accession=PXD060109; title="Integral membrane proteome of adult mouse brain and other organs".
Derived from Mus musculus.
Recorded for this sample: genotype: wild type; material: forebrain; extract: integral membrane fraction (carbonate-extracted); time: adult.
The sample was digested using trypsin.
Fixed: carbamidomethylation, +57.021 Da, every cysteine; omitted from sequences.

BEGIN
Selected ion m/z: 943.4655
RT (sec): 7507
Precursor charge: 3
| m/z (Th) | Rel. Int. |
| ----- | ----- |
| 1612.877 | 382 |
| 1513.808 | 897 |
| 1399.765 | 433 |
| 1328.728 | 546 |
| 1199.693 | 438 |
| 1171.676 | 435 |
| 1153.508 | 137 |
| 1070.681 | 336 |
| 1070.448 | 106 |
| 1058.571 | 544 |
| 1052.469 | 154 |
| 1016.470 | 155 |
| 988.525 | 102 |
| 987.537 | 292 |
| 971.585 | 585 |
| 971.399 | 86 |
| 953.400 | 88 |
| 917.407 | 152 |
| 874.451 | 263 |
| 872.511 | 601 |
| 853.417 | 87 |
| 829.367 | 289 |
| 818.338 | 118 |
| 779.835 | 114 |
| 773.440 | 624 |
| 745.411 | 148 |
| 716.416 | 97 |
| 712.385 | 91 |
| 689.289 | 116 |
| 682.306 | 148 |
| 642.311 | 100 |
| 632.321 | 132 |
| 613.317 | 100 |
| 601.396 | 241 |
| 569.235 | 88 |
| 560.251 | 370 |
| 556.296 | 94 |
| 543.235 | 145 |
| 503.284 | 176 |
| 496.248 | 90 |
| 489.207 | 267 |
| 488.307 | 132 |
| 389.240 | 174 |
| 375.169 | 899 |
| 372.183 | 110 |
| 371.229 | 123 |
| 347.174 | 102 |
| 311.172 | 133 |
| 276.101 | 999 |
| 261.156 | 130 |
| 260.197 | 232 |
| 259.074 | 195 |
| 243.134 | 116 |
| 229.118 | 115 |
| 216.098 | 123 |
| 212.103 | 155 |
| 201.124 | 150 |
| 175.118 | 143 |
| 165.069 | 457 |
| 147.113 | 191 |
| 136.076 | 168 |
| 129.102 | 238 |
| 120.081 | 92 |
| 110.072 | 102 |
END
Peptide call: SQESHISN(deam)SVTSGENVIAIELELENK (high)
Formula: C118H194N32O48; Share of listed intensity explained: 27%; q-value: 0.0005; Species: Mus musculus; Neutral mass: 2827.375 Da; Order taken from the database: S1-Q2, E3-H5, I6-S9, V10-G13, E14-N15, L23-E24
Peak identities: immonium H at 110.072 | y1-H2O at 129.102 | y1 at 147.113 | b2 at 216.098 | y2 at 261.156 | y3-H2O at 372.183 | y4 at 503.284 | b5 at 569.235 | y5 at 632.321 | y6 at 745.411 | b15++ at 779.835 | b16++ at 829.367 | y7 at 874.451 | b9-H2O at 953.400 | b9 at 971.399 | y8 at 987.537 | b10-H2O at 1052.469 | y9 at 1058.571 | b11-H2O at 1153.508 | y13 at 1513.808